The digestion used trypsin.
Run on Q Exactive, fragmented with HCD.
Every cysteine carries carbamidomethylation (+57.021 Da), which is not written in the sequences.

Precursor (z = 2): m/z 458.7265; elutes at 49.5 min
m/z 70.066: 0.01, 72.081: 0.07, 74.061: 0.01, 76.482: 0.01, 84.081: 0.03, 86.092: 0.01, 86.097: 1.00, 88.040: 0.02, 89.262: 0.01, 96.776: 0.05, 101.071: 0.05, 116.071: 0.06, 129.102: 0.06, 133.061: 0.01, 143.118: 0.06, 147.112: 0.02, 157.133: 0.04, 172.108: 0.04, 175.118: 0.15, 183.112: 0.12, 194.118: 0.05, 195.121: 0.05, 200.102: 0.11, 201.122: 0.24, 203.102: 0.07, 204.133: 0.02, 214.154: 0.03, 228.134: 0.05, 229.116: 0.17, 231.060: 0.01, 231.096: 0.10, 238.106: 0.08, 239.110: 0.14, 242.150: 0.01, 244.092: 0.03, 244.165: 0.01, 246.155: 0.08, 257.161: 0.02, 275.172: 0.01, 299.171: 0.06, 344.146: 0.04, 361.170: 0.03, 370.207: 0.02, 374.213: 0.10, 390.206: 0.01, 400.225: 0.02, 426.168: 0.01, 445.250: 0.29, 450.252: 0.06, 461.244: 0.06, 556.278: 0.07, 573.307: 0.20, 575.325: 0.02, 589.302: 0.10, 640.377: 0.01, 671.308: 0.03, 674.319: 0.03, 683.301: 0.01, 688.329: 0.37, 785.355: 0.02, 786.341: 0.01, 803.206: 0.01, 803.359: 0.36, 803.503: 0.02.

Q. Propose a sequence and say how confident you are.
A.
1. LDDQAQAR 99%

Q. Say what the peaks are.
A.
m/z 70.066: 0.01 [?], 72.081: 0.07 [?], 74.061: 0.01 [?], 76.482: 0.01 [?], 84.081: 0.03 [?], 86.092: 0.01 [?], 86.097: 1.00 [immonium L/I], 88.040: 0.02 [immonium D], 89.262: 0.01 [?], 96.776: 0.05 [?], 101.071: 0.05 [immonium Q], 116.071: 0.06 [?], 129.102: 0.06 [?], 133.061: 0.01 [?], 143.118: 0.06 [?], 147.112: 0.02 [?], 157.133: 0.04 [?], 172.108: 0.04 [int(QA-CO)], 175.118: 0.15 [y1], 183.112: 0.12 [?], 194.118: 0.05 [?], 195.121: 0.05 [?], 200.102: 0.11 [int(QA)], 201.122: 0.24 [a2], 203.102: 0.07 [?], 204.133: 0.02 [?], 214.154: 0.03 [?], 228.134: 0.05 [?], 229.116: 0.17 [b2], 231.060: 0.01 [int(DD)], 231.096: 0.10 [?], 238.106: 0.08 [?], 239.110: 0.14 [?], 242.150: 0.01 [?], 244.092: 0.03 [int(DQ)], 244.165: 0.01 [?], 246.155: 0.08 [y2], 257.161: 0.02 [?], 275.172: 0.01 [?], 299.171: 0.06 [?], 344.146: 0.04 [b3], 361.170: 0.03 [?], 370.207: 0.02 [?], 374.213: 0.10 [y3], 390.206: 0.01 [?], 400.225: 0.02 [?], 426.168: 0.01 [?], 445.250: 0.29 [y4], 450.252: 0.06 [?], 461.244: 0.06 [?], 556.278: 0.07 [y5-NH3], 573.307: 0.20 [y5], 575.325: 0.02 [?], 589.302: 0.10 [?], 640.377: 0.01 [?], 671.308: 0.03 [?], 674.319: 0.03 [?], 683.301: 0.01 [?], 688.329: 0.37 [y6], 785.355: 0.02 [y7-H2O], 786.341: 0.01 [y7-NH3], 803.206: 0.01 [?], 803.359: 0.36 [y7], 803.503: 0.02 [?].

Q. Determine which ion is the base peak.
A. The peak at m/z 86.097 belongs to immonium L/I, i.e. the immonium ion of leucine or isoleucine.

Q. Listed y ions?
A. y1, y2, y3, y4, y5, y6 and y7.